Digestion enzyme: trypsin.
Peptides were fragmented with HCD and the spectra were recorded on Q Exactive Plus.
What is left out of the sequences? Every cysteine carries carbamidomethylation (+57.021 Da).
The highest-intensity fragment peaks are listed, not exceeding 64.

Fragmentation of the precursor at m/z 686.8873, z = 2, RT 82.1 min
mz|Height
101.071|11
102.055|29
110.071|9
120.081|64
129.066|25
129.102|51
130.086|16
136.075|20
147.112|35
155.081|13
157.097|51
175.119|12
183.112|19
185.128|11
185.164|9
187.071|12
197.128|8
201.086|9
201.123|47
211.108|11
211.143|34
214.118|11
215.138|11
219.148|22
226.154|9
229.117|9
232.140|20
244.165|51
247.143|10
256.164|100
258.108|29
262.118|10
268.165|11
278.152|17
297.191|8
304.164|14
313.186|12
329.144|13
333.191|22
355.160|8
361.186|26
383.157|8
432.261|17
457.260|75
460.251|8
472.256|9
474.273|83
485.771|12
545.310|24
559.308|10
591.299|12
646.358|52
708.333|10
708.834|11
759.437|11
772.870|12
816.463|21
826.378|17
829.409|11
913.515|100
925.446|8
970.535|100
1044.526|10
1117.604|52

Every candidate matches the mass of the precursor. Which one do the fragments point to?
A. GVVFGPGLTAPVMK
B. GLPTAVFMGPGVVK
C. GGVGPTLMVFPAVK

GVVFGPGLTAPVMK, option A.

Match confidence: 99%
Fragment annotation:
  120.081 immonium F
  129.102 a2
  130.086 y1-17
  147.112 y1
  155.081 GP internal
  157.097 b2
  197.128 PV internal
  215.138 LT internal
  219.148 VF-28 internal
  247.143 VF internal
  256.164 b3
  268.165 PGL internal
  278.152 y2
  304.164 VFG internal
  432.261 a5
  457.260 y9^2+
  460.251 b5
  474.273 y4
  485.771 y10^2+
  545.310 y5
  559.308 y11^2+
  646.358 y6
  759.437 y7
  816.463 y8
  913.515 y9
  970.535 y10
  1117.604 y11